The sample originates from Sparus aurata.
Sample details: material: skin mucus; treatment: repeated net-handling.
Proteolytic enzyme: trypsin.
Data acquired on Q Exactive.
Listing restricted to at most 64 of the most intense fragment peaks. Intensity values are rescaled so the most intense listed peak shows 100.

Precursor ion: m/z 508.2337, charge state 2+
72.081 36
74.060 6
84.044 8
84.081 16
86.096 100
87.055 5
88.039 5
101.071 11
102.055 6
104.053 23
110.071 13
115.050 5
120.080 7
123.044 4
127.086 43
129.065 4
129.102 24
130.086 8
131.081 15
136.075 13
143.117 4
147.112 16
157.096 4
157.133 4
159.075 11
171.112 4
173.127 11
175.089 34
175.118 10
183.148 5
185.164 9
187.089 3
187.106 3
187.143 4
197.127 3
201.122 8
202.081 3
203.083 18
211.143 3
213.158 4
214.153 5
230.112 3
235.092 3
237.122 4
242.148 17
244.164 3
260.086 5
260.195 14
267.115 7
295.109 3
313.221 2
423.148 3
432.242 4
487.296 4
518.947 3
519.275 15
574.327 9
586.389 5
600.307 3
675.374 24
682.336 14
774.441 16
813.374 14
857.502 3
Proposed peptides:
#1 AMMYSGDLK, 99%
Calculated mass: 1014.4514 Da; Precursor mass error: +1.4 ppm; Cleavages seen: 6 of 8; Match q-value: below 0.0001; Source protein: Inosine-5'-monophosphate dehydrogenase (IMPDH2, A0A671YWZ2); Organism: Sparus aurata
Ion assignments: 86.096 -> immonium L/I, 175.089 -> a2, 129.102 -> y1-H2O, 104.053 -> immonium M, 203.083 -> b2, 147.112 -> y1, 84.081 -> immonium K-NH3, 519.275 -> y5, 813.374 -> y7, 260.195 -> y2, 682.336 -> y6, 136.075 -> immonium Y, 130.086 -> y1-NH3, 260.086 -> internal-SGD, 88.039 -> immonium D, 432.242 -> y4, 423.148 -> internal-YSGD